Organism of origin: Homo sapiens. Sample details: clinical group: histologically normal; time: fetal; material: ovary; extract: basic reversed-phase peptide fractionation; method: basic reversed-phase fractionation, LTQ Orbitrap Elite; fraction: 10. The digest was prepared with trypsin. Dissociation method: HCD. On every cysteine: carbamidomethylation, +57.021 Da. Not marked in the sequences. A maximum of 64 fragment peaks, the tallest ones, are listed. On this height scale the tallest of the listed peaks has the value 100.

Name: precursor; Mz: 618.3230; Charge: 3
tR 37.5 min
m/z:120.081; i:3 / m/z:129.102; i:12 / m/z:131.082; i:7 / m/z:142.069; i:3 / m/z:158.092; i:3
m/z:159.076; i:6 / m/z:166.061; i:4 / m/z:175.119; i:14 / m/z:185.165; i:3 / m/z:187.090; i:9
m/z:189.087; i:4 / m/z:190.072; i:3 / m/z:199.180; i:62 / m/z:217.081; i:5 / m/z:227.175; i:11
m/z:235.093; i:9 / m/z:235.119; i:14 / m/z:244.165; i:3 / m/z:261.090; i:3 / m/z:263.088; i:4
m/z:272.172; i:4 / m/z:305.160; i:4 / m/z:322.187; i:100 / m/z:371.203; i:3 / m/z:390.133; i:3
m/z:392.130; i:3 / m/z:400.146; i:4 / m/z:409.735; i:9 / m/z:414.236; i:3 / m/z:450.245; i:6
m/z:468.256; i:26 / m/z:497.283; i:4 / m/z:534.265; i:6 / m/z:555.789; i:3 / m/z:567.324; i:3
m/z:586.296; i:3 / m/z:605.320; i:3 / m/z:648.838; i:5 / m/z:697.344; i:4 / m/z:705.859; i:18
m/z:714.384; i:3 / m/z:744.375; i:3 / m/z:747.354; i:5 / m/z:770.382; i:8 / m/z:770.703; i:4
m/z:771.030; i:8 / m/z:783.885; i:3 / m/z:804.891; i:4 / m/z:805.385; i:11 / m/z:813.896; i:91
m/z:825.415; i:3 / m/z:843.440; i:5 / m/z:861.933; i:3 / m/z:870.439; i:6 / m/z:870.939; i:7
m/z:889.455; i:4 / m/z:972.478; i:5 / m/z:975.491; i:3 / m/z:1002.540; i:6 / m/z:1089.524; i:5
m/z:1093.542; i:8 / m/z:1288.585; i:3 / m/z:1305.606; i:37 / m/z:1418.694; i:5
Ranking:
#1 LISENSVYEKRPDFR (99%)
Modifications: none; Chemical formula: C82H129N23O26; Calculated monoisotopic mass: 1851.9479 Da; Mass error: -0.4 ppm; Matched intensity: 63%; Backbone bonds with an ion: 11 of 14; From protein: Chromatin assembly factor 1 subunit A (CHAF1A, Q13111); Position in protein: 801-815; Protein's organism: Homo sapiens; Neutral mass: 1851.947 Da
Ion assignments: 120.081 -> immonium F, 158.092 -> y_1-NH3, 175.119 -> y_1, 189.087 -> internal SE-CO, 199.180 -> a_2, 217.081 -> internal SE, 227.175 -> b_2, 305.160 -> y_2-NH3, 322.187 -> y_2, 409.735 -> y_6^2, 497.283 -> internal KRPD, 534.265 -> y_4, 555.789 -> y_8^2, 605.320 -> y_9^2, 648.838 -> y_10^2, 697.344 -> y_11-NH3^2, 705.859 -> y_11^2, 770.382 -> y_12^2, 804.891 -> y_13-H2O^2, 805.385 -> y_13-NH3^2, 813.896 -> y_13^2, 861.933 -> y_14-NH3^2, 870.439 -> y_14^2, 870.939 -> y_14^2 13C, 1093.542 -> y_8-NH3